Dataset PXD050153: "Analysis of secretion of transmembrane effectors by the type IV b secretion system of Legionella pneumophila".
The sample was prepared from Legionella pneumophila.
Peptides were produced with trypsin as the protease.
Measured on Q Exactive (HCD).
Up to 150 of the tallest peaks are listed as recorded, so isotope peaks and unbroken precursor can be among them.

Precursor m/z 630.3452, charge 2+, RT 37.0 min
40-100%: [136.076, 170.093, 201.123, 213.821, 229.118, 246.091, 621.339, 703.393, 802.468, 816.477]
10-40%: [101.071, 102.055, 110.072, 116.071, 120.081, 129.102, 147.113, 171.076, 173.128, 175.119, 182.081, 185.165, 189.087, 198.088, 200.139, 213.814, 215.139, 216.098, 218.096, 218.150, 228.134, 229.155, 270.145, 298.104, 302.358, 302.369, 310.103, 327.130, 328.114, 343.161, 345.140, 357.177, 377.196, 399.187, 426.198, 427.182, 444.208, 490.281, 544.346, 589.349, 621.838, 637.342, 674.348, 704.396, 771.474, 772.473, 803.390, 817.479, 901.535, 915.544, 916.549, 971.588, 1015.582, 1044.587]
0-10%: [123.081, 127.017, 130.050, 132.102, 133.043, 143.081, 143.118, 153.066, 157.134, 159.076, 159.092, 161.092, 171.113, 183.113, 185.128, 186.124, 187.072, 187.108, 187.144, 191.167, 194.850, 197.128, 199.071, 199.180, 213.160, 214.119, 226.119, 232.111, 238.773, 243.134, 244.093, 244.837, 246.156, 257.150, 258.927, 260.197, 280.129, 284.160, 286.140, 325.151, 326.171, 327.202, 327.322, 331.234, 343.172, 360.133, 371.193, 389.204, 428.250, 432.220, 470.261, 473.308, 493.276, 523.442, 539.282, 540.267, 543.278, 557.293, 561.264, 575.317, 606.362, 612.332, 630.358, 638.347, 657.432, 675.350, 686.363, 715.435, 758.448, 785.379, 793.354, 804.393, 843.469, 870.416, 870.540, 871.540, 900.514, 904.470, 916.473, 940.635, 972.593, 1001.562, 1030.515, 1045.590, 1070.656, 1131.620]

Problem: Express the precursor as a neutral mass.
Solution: It is 1258.676 Da, since (m/z − 1.00728) × 2 gives that value.

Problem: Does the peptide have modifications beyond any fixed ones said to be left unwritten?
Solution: No.

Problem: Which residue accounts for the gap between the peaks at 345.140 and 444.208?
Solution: The residue mass of valine (V) is 99.068, which matches the gap of 99.068.

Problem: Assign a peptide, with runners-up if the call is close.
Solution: QSEVINVLMAR
Estimated confidence: confident, 99%
Alternative assignments: none close

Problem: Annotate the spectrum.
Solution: 175.119 [y(1)], 246.156 [y(2)], 377.196 [y(3)], 490.281 [y(4)], 589.349 [y(5)], 703.393 [y(6)], 816.477 [y(7)], 915.544 [y(8)], 1044.587 [y(9)], 1131.620 [y(10)], 216.098 [b(2)], 345.140 [b(3)], 444.208 [b(4)], 557.293 [b(5)], 686.363 [y(6)-17], 198.088 [b(2)-18], 199.071 [b(2)-17], 327.130 [b(3)-18], 328.114 [b(3)-17], 426.198 [b(4)-18], 427.182 [b(4)-17], 539.282 [b(5)-18], 540.267 [b(5)-17], 101.071 [a(1)], 621.339 [precursor-18^2], 327.202 [int. VIN], 102.055 [immonium E], 621.838 [precursor-18^2 M+1], 704.396 [y(6) M+1], 817.479 [y(7) M+1], 916.549 [y(8) M+1], 1045.590 [y(9) M+1]
Likely co-fragmented peptide: STVTVNLAAALAK, 2+, precursor 629.87. Ions: 147.113 [y(1)], 189.087 [b(2)], 218.150 [y(2)], 331.234 [y(3)], 389.204 [b(4)], 473.308 [y(5)], 544.346 [y(6)], 657.432 [y(7)], 771.474 [y(8)], 870.540 [y(9)], 971.588 [y(10)], 1070.656 [y(11)]